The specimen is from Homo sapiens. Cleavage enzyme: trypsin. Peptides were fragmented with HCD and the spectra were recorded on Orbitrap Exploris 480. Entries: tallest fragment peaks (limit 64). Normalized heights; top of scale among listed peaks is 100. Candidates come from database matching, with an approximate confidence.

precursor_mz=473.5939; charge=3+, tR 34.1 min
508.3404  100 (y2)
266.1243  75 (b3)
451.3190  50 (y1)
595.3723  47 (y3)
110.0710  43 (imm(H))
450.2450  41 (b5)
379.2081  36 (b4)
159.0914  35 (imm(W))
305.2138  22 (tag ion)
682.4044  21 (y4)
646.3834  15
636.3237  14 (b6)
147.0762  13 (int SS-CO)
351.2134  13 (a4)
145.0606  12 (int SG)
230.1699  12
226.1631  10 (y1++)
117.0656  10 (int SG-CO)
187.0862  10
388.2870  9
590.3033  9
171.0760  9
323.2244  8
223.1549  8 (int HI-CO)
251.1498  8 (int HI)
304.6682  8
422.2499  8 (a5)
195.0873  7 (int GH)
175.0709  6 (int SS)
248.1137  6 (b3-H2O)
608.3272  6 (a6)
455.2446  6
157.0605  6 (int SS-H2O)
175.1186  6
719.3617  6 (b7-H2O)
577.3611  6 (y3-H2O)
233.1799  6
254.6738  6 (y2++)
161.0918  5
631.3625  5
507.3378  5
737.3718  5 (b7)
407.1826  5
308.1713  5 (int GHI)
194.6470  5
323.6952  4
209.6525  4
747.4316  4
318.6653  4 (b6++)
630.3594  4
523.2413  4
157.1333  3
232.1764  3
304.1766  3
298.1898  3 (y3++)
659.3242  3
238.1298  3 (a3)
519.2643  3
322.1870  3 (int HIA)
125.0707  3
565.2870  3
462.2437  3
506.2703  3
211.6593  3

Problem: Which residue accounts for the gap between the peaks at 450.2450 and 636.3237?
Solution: The step is 186.0787; tryptophan (W) has residue mass 186.0793 and matches it.

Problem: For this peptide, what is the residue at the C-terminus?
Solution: Lysine, i.e. K.

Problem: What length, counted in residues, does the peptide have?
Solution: Its length is 11 residues.

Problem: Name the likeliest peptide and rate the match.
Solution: AGHIAWTSSGK[+304.2071]
Confidence: very high

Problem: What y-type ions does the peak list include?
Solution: y1, y2, y3 and y4.

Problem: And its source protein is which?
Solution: Apolipoprotein B-100 (APOB, P04114), residues 2916 to 2926.